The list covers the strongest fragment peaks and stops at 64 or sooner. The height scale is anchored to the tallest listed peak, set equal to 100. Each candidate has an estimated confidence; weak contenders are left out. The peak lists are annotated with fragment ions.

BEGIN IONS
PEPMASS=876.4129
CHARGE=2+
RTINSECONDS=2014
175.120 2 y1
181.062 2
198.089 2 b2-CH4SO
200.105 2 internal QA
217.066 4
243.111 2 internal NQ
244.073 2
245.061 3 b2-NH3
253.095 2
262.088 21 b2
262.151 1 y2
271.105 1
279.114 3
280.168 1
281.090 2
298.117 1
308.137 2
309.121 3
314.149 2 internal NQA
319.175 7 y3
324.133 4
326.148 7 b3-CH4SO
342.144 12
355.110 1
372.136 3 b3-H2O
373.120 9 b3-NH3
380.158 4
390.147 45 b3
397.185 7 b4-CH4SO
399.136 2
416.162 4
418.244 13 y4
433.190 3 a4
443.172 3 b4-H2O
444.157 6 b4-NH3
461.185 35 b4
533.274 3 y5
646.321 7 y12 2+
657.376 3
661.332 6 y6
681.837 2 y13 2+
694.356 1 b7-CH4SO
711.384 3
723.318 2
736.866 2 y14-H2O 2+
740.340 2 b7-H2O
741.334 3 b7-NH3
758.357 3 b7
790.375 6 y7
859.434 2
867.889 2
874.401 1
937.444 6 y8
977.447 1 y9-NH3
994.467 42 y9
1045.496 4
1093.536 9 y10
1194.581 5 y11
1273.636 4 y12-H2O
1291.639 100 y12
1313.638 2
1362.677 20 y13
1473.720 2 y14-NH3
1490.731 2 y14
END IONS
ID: M[Oxidation]NQAPTVGFEQDVGSR
Conf.: 99%
PTMs: oxidation on M1
Mass error: +9.6 ppm
Organism: Homo sapiens
Observed mass: 1750.811 Da

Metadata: Organism of origin: Homo sapiens. Protease used: trypsin. Ions fragmented via HCD.